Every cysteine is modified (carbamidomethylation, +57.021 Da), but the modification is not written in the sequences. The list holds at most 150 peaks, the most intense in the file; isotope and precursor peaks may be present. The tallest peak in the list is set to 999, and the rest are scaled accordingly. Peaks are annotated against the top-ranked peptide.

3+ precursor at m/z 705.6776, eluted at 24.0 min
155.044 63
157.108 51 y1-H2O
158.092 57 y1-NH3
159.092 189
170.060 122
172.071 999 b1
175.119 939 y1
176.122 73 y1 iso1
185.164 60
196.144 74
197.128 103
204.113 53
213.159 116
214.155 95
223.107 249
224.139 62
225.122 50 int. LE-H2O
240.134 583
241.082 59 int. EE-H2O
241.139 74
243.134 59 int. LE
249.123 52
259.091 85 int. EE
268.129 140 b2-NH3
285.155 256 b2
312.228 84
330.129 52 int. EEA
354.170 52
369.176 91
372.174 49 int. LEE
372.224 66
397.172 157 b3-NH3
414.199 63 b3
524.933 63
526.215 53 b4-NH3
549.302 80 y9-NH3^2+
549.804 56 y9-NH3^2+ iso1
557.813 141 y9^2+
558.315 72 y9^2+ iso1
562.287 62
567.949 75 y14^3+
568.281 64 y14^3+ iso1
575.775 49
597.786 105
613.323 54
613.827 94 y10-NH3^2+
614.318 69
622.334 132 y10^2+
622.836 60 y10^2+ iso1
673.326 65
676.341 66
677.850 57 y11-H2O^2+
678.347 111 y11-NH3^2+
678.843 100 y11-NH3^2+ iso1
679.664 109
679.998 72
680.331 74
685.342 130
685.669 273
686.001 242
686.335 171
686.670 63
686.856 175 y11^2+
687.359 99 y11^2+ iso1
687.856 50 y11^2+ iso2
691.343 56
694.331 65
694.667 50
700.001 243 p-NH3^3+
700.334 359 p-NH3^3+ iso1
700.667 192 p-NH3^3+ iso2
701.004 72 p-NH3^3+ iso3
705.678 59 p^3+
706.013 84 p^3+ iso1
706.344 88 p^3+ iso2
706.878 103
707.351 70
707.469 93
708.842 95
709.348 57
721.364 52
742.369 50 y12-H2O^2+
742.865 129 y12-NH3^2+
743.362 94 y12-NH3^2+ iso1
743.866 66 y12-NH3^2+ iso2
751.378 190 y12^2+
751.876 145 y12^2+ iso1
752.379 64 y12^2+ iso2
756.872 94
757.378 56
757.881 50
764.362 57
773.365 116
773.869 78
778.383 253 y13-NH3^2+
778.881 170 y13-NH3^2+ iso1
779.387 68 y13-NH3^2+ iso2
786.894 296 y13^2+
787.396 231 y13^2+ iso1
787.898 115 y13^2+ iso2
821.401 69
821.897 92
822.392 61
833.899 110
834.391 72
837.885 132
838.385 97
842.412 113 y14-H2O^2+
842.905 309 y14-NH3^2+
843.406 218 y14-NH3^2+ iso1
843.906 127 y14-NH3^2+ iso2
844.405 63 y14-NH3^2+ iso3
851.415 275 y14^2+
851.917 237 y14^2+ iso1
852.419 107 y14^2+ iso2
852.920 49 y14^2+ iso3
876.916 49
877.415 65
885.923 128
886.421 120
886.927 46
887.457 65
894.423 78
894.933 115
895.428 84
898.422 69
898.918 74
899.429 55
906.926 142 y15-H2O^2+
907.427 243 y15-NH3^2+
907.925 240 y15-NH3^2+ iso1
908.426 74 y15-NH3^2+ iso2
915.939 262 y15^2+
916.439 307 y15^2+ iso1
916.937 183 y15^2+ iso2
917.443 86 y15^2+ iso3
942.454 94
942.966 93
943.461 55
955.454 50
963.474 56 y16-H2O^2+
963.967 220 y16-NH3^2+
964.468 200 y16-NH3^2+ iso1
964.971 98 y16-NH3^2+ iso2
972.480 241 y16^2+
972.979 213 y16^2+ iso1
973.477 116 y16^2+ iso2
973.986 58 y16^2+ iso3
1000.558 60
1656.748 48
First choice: (carb)-QLEEAEEESQRINANRR
Confidence in the match: 99%
Modifications: carbamylation on the N-terminus
Chemical formula: C83H139N31O34
Calculated mass: 2114.0101 Da
Precursor mass error: +0.4 ppm
Share of listed intensity explained: 63%
Backbone bonds with an ion: 9 of 16
From protein: Myosin-11 (MYH11, P35749)
Position in protein: 1885-1901
Protein's organism: Homo sapiens
Measured neutral mass: 2114.011 Da

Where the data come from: The sample under study is from Homo sapiens. The protease used was trypsin. The peptide ions were fragmented by HCD.